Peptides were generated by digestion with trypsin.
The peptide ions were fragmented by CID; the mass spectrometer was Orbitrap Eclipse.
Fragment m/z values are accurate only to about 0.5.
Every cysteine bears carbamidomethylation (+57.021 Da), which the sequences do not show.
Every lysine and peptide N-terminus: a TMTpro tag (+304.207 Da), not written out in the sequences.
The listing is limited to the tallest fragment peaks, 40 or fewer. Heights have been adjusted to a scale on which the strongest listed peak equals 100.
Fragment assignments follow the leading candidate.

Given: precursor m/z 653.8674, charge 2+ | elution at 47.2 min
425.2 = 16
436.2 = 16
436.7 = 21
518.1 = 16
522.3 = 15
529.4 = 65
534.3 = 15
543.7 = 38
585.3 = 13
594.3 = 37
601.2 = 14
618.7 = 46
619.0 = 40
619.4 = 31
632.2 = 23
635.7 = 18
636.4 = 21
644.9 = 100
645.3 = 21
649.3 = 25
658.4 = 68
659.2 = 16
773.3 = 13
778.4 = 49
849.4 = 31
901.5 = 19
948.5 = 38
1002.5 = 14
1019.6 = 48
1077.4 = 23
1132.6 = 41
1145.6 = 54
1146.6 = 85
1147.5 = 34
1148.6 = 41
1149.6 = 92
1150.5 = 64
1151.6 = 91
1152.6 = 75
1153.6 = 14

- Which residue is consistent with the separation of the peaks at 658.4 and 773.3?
  Spacing 114.9 -> aspartate (D), residue mass 115.0.

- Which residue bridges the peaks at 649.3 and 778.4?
  The difference is 129.1, which corresponds to glutamate (E), residue mass 129.0.

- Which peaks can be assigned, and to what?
    529.4 y5
  658.4 y6
  773.3 y7
  901.5 y8
  534.3 b2
  649.3 b3
  778.4 b4
  849.4 b5
  948.5 b6
  1019.6 b7
  1132.6 b8
  632.2 b3-NH3
  1002.5 b7-NH3
  644.9 precursor-H2O^2
  659.2 y6+i

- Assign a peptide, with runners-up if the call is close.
  * TQDEAVALR [99%]

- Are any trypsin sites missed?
  Count: 0.